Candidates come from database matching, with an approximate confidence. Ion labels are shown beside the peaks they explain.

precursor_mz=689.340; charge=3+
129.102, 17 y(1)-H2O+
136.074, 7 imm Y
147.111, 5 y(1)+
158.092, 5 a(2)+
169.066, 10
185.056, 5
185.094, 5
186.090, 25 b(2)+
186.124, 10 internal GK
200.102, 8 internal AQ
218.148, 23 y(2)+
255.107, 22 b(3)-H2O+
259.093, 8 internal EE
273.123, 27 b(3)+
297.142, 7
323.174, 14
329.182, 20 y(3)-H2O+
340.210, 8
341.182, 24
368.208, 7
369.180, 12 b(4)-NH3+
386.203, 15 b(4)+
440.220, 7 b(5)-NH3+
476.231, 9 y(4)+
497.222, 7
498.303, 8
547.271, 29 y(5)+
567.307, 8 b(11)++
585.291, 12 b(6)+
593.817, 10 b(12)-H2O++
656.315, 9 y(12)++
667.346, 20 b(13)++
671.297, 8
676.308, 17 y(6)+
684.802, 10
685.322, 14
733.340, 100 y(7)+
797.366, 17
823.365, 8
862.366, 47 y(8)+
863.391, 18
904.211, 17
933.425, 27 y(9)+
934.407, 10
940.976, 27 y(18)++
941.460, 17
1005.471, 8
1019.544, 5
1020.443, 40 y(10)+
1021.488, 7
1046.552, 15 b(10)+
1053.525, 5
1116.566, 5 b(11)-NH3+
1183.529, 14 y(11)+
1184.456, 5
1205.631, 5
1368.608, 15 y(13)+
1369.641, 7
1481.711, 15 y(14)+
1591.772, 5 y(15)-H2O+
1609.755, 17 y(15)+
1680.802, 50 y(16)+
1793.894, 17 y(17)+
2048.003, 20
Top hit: ANSLAQLGKYSAEGEAEEAK (0.99)
Modified residues: none; Formula: C87H140N24O34; Monoisotopic mass: 2064.9964 Da; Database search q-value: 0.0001; Residues the ladder does not order: A1-N2

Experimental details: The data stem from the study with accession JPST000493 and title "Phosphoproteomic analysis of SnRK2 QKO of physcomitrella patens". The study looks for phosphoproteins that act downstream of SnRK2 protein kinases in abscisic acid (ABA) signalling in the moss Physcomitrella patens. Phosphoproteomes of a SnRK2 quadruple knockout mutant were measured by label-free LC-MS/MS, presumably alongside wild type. The sample: organism: Physcomitrella patens. Proteolytic enzyme: trypsin. Spectra were acquired on TripleTOF 5600.